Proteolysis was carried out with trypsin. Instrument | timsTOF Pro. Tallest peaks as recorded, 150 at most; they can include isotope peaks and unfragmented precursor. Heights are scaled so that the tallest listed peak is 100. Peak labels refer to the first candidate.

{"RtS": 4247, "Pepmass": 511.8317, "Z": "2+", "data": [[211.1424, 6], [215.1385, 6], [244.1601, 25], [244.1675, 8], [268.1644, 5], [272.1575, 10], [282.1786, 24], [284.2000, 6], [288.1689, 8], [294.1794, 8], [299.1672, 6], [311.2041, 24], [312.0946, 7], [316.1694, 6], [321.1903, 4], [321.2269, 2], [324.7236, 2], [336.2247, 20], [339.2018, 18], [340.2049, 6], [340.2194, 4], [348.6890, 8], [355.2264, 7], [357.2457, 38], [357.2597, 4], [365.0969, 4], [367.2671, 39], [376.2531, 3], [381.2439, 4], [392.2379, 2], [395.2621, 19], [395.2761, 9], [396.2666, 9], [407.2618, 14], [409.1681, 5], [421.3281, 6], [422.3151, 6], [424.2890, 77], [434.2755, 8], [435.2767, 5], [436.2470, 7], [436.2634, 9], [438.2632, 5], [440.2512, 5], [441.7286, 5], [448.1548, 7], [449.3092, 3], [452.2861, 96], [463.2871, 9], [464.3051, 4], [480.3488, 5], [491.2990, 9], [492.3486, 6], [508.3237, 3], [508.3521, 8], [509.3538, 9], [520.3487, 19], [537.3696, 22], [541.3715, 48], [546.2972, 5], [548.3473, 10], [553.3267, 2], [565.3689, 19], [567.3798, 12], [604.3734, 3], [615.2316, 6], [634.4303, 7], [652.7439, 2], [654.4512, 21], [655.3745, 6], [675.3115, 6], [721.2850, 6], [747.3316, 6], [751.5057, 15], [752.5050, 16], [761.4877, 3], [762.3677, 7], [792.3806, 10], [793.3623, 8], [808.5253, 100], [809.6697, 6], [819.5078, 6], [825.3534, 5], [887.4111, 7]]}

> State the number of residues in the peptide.
Number of residues: 10.

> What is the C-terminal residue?
K (lysine).

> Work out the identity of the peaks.
| m/z | ion |
|---|---|
| 244.17 | y2 +PK |
| 357.25 | y3 +L |
| 541.37 | y5 +AI |
| 654.45 | y6 +L |
| 751.51 | y7 +P |
| 376.25 | y7^2 |
| 808.53 | y8 +G |
| 215.14 | b2 +TL |
| 272.16 | b3 +G |
| 553.33 | b6 +PLA |
| 340.22 | y3-NH3 |
| 761.49 | b8-H2O |
| 268.16 | LGP internal |
| 282.18 | PLA internal |
| 339.20 | GPLA internal |
| 395.26 | PLAI internal |
| 340.20 | GPLA internal+i |
| 396.27 | PLAI internal+i |

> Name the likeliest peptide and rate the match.
  TLGPLAILPK - 0.99

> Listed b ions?
b2, b3 and b6.

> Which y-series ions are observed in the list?
y2, y3, y5, y6, y7 and y8.

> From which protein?
Zona pellucida sperm-binding protein 3 (LOC113072648, A0A6P6MYM3, Carassius auratus), residues 427 to 436.

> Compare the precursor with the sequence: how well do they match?
A theoretical m/z of 511.8341 puts the error at -4.6 ppm.